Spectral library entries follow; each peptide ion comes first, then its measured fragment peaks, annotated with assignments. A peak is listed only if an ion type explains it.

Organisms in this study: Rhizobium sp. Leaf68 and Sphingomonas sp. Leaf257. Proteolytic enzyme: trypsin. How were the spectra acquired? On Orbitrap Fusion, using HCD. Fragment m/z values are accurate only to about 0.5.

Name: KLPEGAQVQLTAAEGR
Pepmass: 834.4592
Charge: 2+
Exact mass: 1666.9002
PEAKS
232.15[0.065] [y(2)]
339.18[0.052] [b(3)]
432.23[0.031] [y(4)]
604.38[0.076] [y(6)]
714.01[1.000] [y(14)^2]
717.43[0.058] [y(7)]
770.44[0.089] [y(15)^2]
825.60[0.045] [precursor-H2O^2]
845.43[0.136] [y(8)]
846.44[0.036] [y(8) 13C]
944.51[0.091] [y(9)]
1054.54[0.054] [y(10)-H2O]
1072.60[0.066] [y(10)]
1073.63[0.033] [y(10) 13C]
Confidence: 0.99

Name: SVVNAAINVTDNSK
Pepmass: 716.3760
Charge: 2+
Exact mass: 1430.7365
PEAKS
129.09[0.099] [y(1)-H2O]
159.05[0.752] [a(2)]
187.11[1.000] [b(2)]
217.06[0.143] [y(2)-NH3]
286.15[0.235] [b(3)]
331.19[0.138] [y(3)-NH3]
348.21[0.174] [y(3)]
382.18[0.107] [b(4)-H2O]
383.15[0.124] [b(4)-NH3]
453.29[0.196] [b(5)-H2O]
454.21[0.201] [b(5)-NH3]
463.19[0.217] [y(4)]
471.17[0.217] [b(5)]
524.25[0.166] [b(6)-H2O]
542.23[0.122] [b(6)]
564.27[0.469] [y(5)]
663.40[0.207] [y(6)]
777.48[0.885] [y(7)]
778.48[0.164] [y(7) 13C]
890.46[0.623] [y(8)]
891.36[0.207] [y(8) 13C]
961.55[0.547] [y(9)]
962.56[0.128] [y(9) 13C]
1032.61[0.395] [y(10)]
Confidence: 0.99

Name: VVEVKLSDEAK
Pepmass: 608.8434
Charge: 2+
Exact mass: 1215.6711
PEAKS
129.11[1.000] [y(1)-H2O]
171.21[0.807] [a(2)]
199.08[0.446] [b(2)]
427.33[0.472] [b(4)]
549.27[0.498] [y(5)]
662.32[0.430] [y(6)]
790.47[0.644] [y(7)]
1018.53[0.491] [y(9)]
Confidence: 0.99

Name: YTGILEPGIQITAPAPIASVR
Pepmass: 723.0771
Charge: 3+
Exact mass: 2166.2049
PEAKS
136.12[0.185] [Imm-Y]
265.14[0.067] [b(2)]
304.17[0.056] [b(3)-H2O]
321.85[0.278] [y(6)^2]
405.91[0.131] [y(8)^2]
435.17[0.078] [b(4)]
642.41[0.294] [y(6)]
643.43[0.093] [y(6) 13C]
677.42[0.100] [b(6)]
713.42[0.058] [y(7)]
810.52[1.000] [y(8)]
811.51[0.363] [y(8) 13C]
831.44[0.061] [b(8)]
881.60[0.116] [y(9)]
882.56[0.055] [y(9) 13C]
944.60[0.060] [b(9)]
982.64[0.125] [y(10)]
1072.64[0.062] [b(10)]
Confidence: 0.99